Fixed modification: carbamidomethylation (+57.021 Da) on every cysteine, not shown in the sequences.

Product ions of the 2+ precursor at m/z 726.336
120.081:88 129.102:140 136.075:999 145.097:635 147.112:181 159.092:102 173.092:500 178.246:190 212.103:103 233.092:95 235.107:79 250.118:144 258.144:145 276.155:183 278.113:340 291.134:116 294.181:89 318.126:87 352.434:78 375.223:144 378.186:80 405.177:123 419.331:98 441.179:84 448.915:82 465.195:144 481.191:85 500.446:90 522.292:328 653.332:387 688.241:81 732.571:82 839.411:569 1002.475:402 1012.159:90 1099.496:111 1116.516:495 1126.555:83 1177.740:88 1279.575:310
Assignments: 136.08 (Imm-Y); 145.10 (a2); 839.41 (y6); 173.09 (b2); 1116.52 (y8); 1002.48 (y7); 653.33 (y5); 278.11 (int. YN); 522.29 (y4); 1279.58 (y9); 276.16 (y2); 147.11 (y1); 258.14 (y2-H2O); 250.12 (int. YN-CO); 375.22 (y3); 465.20 (int. WMF); 129.10 (y1-H2O); 1099.50 (y8-NH3); 159.09 (Imm-W); 120.08 (Imm-F); 318.13 (int. WM); 481.19 (int. YWM); 441.18 (int. YNY); 378.19 (int. MFV); 235.11 (int. AY)
Peptide: TAYNYWMFVEK (prob. 99%)
PTMs: none
Calculated monoisotopic mass: 1450.6591 Da
Matched intensity: 82%
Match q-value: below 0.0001
Residues whose order the peaks leave open: T1-A2

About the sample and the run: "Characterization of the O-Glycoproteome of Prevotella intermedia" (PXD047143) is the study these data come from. The analysed material came from Prevotella intermedia ATCC 25611 = DSM 20706. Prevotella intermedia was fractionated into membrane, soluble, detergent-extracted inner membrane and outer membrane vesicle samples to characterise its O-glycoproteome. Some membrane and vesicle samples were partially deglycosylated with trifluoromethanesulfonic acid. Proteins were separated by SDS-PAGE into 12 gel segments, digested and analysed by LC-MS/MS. Experimental condition: strain: ATCC 25611. The peptides result from digestion with trypsin. Acquisition was done on Orbitrap Fusion Lumos.